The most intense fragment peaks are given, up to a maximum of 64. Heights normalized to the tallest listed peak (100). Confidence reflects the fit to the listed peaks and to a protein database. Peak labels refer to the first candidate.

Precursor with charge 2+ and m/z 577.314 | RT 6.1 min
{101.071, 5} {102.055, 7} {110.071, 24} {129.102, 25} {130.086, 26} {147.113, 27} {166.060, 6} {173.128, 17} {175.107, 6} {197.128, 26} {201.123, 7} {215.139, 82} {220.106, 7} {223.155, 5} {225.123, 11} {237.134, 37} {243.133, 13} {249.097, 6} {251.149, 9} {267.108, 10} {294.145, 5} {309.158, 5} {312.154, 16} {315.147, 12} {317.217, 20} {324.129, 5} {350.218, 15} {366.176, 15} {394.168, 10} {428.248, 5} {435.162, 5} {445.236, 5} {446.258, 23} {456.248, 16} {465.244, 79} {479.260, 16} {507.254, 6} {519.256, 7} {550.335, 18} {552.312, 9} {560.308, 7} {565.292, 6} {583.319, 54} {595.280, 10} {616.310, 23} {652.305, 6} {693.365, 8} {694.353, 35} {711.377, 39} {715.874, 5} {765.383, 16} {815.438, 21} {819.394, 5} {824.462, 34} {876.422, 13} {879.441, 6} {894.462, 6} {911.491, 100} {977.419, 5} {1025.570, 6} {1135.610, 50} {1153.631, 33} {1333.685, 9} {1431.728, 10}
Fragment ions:
mz,ion
147.113,y1
317.217,y3
446.258,y4
583.319,y5
711.377,y6
824.462,y7
911.491,y8
456.248,y8^2
243.133,b2
129.102,y1-18
130.086,y1-17
428.248,y4-18
693.365,y6-18
694.353,y6-17
894.462,y8-17
225.123,b2-18
312.154,b3-18
819.394,b7-18
876.422,b8-18
102.055,a1
215.139,a2
173.128,int LS-28
201.123,int LS
249.097,int HE-18
267.108,int HE
324.129,int HEG
101.071,imm. Q
110.071,imm. H
Sequences that fit:
1. ELSLQHEGLK, 99%
Chemical formula: C50H84N14O17 | Matched intensity: 55% | Backbone bonds with an ion: 7 of 9

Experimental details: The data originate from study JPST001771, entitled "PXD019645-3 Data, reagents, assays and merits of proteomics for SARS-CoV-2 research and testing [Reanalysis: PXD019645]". Recorded for this sample: material: cells. The protease used was trypsin. Spectrometer: Orbitrap Fusion Lumos.